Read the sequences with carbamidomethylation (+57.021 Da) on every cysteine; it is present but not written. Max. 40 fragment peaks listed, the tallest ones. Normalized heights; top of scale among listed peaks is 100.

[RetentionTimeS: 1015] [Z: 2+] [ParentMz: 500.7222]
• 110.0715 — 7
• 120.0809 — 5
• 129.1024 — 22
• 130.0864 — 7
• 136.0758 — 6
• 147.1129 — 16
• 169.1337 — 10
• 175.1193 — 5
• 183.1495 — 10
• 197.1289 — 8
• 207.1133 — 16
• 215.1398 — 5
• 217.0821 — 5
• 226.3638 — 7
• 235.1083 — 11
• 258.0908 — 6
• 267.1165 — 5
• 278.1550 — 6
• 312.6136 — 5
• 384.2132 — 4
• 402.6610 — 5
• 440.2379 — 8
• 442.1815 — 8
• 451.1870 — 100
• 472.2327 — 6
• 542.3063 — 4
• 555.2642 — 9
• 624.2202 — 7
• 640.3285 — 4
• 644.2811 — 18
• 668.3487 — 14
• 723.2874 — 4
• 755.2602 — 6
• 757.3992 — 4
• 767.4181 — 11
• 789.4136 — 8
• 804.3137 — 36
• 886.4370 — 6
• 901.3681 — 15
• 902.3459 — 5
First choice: VPCGDGHMK
P(correct): 99%
PTMs: only the fixed ones
Molecular formula: C40H65N13O13S2
Theoretical neutral mass: 999.4266 Da
Precursor mass error: +3.2 ppm
Intensity explained: 63%
Protein: Partitioning defective 3 homolog (PARD3, Q8TEW0)
Protein positions: 14-22
Precursor neutral mass: 999.430 Da
Peptide ends: one end was not made by the enzyme
Matched peaks: {"110.0715": "immonium H", "129.1024": "y1-H2O", "130.0864": "y1-NH3", "147.1129": "y1", "169.1337": "a2", "197.1289": "b2", "258.0908": "int. PC", "278.1550": "y2", "402.6610": "y7²⁺", "442.1815": "y8-H2O²⁺", "451.1870": "y8²⁺", "472.2327": "y4", "624.2202": "int. PCGDGH", "644.2811": "y6", "723.2874": "b7", "804.3137": "y7", "901.3681": "y8"}

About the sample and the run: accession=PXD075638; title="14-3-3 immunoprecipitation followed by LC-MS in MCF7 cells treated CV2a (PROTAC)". Species: Homo sapiens. The sample: strain: MCF7; material: cells; extract: pan-14-3-3 immunoprecipitation. The protease used was trypsin. Acquired on Orbitrap Exploris 480 with HCD.